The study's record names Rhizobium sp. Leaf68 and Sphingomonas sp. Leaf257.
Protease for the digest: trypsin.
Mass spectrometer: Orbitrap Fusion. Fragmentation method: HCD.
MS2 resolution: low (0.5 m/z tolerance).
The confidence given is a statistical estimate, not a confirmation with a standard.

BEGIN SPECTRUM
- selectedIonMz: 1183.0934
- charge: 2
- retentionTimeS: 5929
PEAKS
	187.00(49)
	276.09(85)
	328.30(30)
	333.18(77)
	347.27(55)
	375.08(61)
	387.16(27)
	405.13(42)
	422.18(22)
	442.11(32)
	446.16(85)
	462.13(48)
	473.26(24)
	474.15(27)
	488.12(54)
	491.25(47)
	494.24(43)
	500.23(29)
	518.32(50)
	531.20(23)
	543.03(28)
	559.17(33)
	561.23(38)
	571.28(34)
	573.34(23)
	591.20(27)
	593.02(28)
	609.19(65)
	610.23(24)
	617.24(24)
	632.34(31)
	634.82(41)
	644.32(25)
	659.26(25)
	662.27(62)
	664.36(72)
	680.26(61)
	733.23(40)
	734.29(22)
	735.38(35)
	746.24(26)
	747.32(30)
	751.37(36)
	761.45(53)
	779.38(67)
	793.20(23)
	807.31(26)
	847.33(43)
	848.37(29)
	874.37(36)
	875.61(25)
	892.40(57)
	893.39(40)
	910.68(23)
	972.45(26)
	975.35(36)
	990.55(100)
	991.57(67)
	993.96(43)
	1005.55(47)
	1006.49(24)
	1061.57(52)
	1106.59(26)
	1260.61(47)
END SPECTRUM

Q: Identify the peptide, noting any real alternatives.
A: AFGEC(cam)DVLLTPTAPSAAFALGEK
Est. probability: 99%

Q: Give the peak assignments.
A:
y2 or b3 276.09
y3 333.18
b4-H2O 387.16
b4 405.13
y4 446.16
y5-NH3 500.23
y11++ 531.20
b6-H2O 662.27
y6 664.36
b6 680.26
y7 735.38
b7 779.38
b8-H2O 874.37
b8 892.40
y10 990.55
y10 13C 991.57
b9 1005.55
b9 13C 1006.49
y11 1061.57
b10 1106.59

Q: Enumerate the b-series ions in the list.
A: b4, b6, b7, b8, b9 and b10.

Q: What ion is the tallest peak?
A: Peak at m/z 990.55, assigned y10: the last 10 residues (PSAAFALGEK), charge 1+.

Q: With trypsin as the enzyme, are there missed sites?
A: No site was missed.